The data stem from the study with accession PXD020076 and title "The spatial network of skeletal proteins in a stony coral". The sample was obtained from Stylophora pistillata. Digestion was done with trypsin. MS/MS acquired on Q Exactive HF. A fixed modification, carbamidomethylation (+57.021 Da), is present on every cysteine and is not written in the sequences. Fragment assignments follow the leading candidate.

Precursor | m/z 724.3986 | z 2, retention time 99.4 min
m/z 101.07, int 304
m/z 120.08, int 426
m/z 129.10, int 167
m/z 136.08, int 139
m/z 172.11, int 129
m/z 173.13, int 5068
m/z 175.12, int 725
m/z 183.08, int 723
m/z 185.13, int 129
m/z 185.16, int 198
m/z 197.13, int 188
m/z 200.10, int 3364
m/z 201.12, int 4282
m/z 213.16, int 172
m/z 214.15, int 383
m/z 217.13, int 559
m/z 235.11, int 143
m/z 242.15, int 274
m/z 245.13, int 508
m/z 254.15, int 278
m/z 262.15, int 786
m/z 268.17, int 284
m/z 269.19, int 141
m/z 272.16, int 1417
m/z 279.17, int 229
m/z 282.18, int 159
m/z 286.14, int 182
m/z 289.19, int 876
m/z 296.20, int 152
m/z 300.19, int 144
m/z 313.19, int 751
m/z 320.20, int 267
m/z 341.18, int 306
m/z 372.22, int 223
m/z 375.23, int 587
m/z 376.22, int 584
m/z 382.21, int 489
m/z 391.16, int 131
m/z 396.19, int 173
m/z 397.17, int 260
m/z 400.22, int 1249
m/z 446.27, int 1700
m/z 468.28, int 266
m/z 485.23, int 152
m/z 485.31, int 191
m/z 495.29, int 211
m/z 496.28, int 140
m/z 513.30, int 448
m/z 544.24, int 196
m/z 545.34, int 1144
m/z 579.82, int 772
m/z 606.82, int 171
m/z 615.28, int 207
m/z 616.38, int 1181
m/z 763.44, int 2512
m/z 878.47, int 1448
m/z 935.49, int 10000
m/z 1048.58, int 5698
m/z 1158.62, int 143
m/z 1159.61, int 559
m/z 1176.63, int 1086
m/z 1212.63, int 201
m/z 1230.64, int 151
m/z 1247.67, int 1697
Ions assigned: y9 at 935.49, y10 at 1048.58, a2 at 173.13, b2 at 201.12, internal-AQ at 200.10, y7 at 763.44, y4 at 446.27, y12 at 1247.67, y8 at 878.47, b3 at 272.16, b4 at 400.22, y6 at 616.38, y5 at 545.34, y11 at 1176.63, y2 at 262.15, y11-H2O++ at 579.82, internal-IAQ at 313.19, y1 at 175.12, y3 at 375.23, y11-NH3 at 1159.61, b4-H2O at 382.21, b5 at 513.30, immonium F at 120.08, internal-QL-CO at 214.15, immonium Q at 101.07, b3-H2O at 254.15, internal-QL at 242.15, a4 at 372.22, b5-H2O at 495.29, a5 at 485.31, internal-LGD at 286.14, y12-NH3 at 1230.64, y11-H2O at 1158.62, b5-NH3 at 496.28, internal-GDFA at 391.16, internal-IA at 185.13, internal-AQ-CO at 172.11
Match: SIAQLGDFAVALSR (almost certain)
PTMs: none | Chemical formula: C64H106N18O20 | Error: -0.3 ppm | Bonds covered: 12 of 13 | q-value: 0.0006 | Precursor neutral mass: 1446.783 Da